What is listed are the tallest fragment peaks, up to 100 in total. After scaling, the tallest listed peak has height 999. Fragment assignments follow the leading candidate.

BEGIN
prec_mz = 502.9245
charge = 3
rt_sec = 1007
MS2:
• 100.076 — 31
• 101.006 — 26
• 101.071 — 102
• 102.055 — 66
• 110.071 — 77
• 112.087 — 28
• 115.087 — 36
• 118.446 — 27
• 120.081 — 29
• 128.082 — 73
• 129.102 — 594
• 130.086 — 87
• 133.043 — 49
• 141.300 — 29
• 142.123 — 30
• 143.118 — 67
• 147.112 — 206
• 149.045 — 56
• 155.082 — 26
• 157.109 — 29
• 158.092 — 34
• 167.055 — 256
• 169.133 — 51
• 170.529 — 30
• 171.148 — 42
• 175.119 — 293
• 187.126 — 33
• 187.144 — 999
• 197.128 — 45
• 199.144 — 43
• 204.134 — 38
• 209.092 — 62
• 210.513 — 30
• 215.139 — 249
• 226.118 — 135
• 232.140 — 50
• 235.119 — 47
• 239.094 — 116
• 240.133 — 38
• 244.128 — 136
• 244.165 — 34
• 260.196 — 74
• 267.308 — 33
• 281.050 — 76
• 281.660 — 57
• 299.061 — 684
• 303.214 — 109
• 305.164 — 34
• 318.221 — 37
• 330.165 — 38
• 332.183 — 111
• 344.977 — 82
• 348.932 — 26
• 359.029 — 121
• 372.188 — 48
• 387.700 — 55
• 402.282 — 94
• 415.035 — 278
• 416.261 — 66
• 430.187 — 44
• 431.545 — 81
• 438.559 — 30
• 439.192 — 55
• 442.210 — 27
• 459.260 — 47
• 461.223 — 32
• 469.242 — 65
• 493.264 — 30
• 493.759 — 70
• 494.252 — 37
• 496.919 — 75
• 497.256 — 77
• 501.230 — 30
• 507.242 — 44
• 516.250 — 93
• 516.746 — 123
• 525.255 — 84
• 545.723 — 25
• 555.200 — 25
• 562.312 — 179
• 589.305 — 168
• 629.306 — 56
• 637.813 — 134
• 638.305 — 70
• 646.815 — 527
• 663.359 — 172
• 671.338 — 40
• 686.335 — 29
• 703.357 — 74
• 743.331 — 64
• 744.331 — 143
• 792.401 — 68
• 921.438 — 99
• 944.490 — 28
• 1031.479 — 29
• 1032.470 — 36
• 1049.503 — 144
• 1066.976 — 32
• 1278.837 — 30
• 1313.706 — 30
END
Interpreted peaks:
101.071: Q immonium
102.055: E immonium
112.087: R-NH3 immonium
133.043: C(cam) immonium
157.109: y1-H2O
158.092: y1-NH3
175.119: y1
187.144: a2
197.128: b2-H2O
215.139: b2
244.128: DK internal
281.660: y4(2+)
303.214: y2
330.165: b3
332.183: y5(2+)
372.188: DKQ internal
387.700: y6-H2O(2+)
402.282: y3
431.545: y10(3+)
461.223: y7(2+)
469.242: y11(3+)
496.919: prec-H2O(3+)
497.256: prec-H2O(3+) isotope
501.230: DKQE internal
516.250: y8-H2O(2+)
516.746: y8-NH3(2+)
525.255: y8(2+)
562.312: y4
589.305: y9(2+)
637.813: y10-H2O(2+)
638.305: y10-NH3(2+)
646.815: y10(2+)
663.359: y5
703.357: y11(2+)
792.401: y6
921.438: y7
1032.470: y8-NH3
1049.503: y8
Call: TLDKQEETC[Carbamidomethyl]VKR
Confidence: secure
PTMs: carbamidomethylation on C9
Chemical formula: C61H107N19O23S
Calculated monoisotopic mass: 1505.7508 Da
Error: +0.6 ppm
Backbone bonds with an ion: 11 of 11
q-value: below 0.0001
From protein: Mitochondrial import inner membrane translocase subunit (AXG93_1913s1960, A0A176WJQ3)
Residues: 50-61
Stretches of unproven order: none

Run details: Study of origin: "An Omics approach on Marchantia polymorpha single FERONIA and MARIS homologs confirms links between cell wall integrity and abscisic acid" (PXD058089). Sample organism: Marchantia polymorpha. The sample: run type: fraction series; material: thallus with rhizoids; pooled conditions: Tak-1, Tak-2, Mpfer-1, Mpmri-1; extract: strong cation exchange fractionation; fraction: SCX fraction 8. The protease used was trypsin. Instrument: Q Exactive Plus, HCD.